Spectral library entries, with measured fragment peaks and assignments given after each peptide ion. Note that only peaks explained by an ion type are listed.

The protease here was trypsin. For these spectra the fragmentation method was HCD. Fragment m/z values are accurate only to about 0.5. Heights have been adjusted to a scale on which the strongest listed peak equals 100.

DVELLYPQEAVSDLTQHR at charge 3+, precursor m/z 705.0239
- 175.11 12 y1
- 187.15 100 a2
- 198.02 14 b2-17
- 215.04 73 b2
- 343.99 60 b3
- 440.27 11 y3
- 457.11 15 b4
- 541.25 11 y4
- 578.18 11 y10(2+)
- 654.29 40 y5
- 655.30 10 y5+i
- 673.23 13 b12(2+)
- 690.79 35 y12(2+)
- 769.32 11 y6
- 772.37 15 y13(2+)
- 856.35 66 y7
- 857.33 25 y7+i
- 955.40 36 y8
- 956.30 16 y8+i
- 1026.39 36 y9
- 1155.51 51 y10
- 1156.45 16 y10+i
- 1283.54 12 y11
- 1284.54 12 y11+i
- 1380.55 36 y12
- 1381.43 16 y12+i
How sure: secure, 99%

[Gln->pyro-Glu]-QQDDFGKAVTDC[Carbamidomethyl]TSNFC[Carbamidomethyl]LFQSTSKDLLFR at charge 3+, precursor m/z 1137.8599
- 175.15 37 y1
- 240.05 69 b2
- 322.09 36 y2
- 470.11 49 b4
- 534.08 27 y9(2+)
- 548.32 60 y4
- 663.20 38 y5
- 674.12 56 b6
- 873.22 70 b8
- 878.38 48 y7
- 979.31 34 b17(2+) or y8
- 1066.45 54 y9
- 1073.46 31 b10
- 1188.38 26 b11
- 1194.67 40 y10
- 1341.59 100 y11
- 1454.62 33 y12
How sure: secure, 99%

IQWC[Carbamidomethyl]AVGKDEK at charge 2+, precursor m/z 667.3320
- 147.12 23 y1
- 159.02 67 imm(W)
- 224.94 34 b2-17
- 242.11 100 b2
- 276.03 34 y2
- 391.06 56 y3
- 576.15 24 y5
- 675.24 34 y6
- 746.19 26 y7
- 1092.42 23 y9
How sure: secure, 99%